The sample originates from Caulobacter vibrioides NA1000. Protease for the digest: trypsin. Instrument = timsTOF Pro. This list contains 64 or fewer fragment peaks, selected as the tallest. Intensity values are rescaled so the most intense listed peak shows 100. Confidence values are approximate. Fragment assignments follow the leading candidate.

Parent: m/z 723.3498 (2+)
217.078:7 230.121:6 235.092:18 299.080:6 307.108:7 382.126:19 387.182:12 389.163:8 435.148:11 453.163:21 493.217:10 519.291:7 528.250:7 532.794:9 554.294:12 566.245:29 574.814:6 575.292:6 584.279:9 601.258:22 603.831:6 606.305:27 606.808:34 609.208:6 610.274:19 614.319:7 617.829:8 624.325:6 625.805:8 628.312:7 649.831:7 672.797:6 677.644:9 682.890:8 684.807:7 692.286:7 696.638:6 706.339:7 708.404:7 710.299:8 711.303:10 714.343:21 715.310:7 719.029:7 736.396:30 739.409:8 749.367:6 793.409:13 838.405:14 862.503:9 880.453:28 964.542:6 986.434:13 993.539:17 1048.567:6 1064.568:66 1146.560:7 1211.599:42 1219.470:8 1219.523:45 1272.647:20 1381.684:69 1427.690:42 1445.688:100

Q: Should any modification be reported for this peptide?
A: Yes. Present: oxidation on M12.

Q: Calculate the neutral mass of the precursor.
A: Applying (m/z − 1.00728) × 2 yields 1444.685 Da.

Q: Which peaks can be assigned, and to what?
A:
235.092: y2 +SE
382.126: y3 +M(+15.99)
453.163: y4 +A
566.245: y5 +L
710.299: y7 +GS
1219.523: y12
610.274: y12^2
736.396: b7
793.409: b8 +G
880.453: b9 +S
993.539: b10 +L
1064.568: b11 +A
532.794: b11^2
1211.599: b12 +M(+15.99)
606.305: b12^2
649.831: b13^2 +S
217.078: y2-18
389.163: y4-64
435.148: y4-18
692.286: y7-18
601.258: y12-18^2
708.404: a7
714.343: precursor-18^2
1445.688: precursor
606.808: b12^2 iso1

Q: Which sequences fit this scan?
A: LISGEHVGSLAM(+15.99)SE
Confidence in the match: 99%

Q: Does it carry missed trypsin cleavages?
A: None were missed.

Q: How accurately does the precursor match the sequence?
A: The error is -1.2 ppm relative to the theoretical m/z of 723.3507.